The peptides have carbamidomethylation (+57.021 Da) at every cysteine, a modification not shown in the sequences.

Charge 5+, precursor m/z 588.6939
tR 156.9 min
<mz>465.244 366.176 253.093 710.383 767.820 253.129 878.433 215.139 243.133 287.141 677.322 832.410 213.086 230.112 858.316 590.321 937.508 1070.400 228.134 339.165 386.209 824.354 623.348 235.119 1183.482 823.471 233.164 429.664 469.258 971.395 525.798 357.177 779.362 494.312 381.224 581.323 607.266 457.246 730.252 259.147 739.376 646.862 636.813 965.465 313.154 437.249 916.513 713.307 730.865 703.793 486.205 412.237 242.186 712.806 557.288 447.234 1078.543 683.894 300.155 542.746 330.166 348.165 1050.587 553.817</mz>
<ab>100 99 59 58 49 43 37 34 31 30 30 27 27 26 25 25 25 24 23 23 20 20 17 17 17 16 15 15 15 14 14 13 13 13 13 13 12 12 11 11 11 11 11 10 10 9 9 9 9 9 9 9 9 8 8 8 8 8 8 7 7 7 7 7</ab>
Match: DHLVPDPGCHYDQLIEINLSELKPH (prob. 0.99)
PTMs: only the fixed ones
Formula: C130H199N35O41S
Monoisotopic mass: 2938.4283 Da
Error: +1.6 ppm
Explained intensity: 63%
Cleavages seen: 16 of 24
Protein match: Aconitate hydratase, mitochondrial (ACO2, Q99798)
Measured neutral mass: 2938.433 Da
Order taken from the database: D1-H2, P5-D6, P7-D12, P24-H25
Peak annotations: 253.129 y2, 381.224 y3, 494.312 y4, 623.348 y5, 710.383 y6, 823.471 y7, 412.237 y7²⁺, 937.508 y8, 469.258 y8²⁺, 1050.587 y9, 525.798 y9²⁺, 590.321 y10²⁺, 646.862 y11²⁺, 253.093 b2, 366.176 b3, 465.244 b4, 677.322 b6, 339.165 b6²⁺, 703.793 b12²⁺, 767.820 b13²⁺, 235.119 y2-H2O, 348.165 b3-H2O, 447.234 b4-H2O, 437.249 a4, 213.086 internal-PD, 215.139 internal-IE-CO, 228.134 internal-IN, 242.186 internal-LK, 243.133 internal-IE, 330.166 internal-LSE, 357.177 internal-DQL

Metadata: The sample derives from Homo sapiens. Sample details: material: cultured cells; medium: RPMI 1640 with 10% fetal calf serum. Tandem mass spectra were obtained by HCD.